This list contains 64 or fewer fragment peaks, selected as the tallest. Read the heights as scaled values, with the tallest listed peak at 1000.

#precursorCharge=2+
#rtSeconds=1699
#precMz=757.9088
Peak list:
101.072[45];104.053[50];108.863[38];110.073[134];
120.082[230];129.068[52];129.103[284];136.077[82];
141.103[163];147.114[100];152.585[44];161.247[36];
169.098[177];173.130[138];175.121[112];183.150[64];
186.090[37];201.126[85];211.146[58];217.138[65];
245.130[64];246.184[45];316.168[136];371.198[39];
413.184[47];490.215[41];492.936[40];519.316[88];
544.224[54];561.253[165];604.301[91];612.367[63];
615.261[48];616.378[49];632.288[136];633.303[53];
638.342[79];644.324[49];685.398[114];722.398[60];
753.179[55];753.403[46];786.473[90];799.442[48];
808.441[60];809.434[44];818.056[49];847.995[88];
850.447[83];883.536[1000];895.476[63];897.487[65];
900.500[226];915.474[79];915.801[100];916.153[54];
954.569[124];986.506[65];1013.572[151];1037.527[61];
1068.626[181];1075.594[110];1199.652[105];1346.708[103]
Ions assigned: y1 at 147.114; y2 at 246.184; y5 at 519.316; y8 at 786.473; y9 at 883.536; y10 at 954.569; y11 at 1068.626; y12 at 1199.652; y13 at 1346.708; y14^2 at 722.398; b2 at 169.098; b3 at 316.168; b5 at 561.253; b6 at 632.288; y1-H2O at 129.103; b5-NH3 at 544.224; b6-NH3 at 615.261; a2 at 141.103; int. IS-CO at 173.130; int. NA at 186.090; int. IS at 201.126; int. PF at 245.130; int. PFMN at 490.215; M immonium at 104.053; F immonium at 120.082
Rank 1: APFMNAPPGISSVVK (confident)
Modified residues: none; Mass error: +4.5 ppm; Backbone bonds with an ion: 10 of 14; From protein: Translation elongation factor EF1B/ribosomal protein S6 (DEACI_1515, A0A8S0WG42); Protein's organism: Acididesulfobacillus acetoxydans; Measured neutral mass: 1513.803 Da; Residues whose order the peaks leave open: P8-I10, S11-V13

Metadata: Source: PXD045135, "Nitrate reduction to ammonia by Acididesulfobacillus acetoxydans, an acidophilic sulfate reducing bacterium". Sample origin: Acididesulfobacillus acetoxydans. Enzymatic digestion was performed using trypsin. MS2 spectra: HCD, acquired on Orbitrap Exploris 480.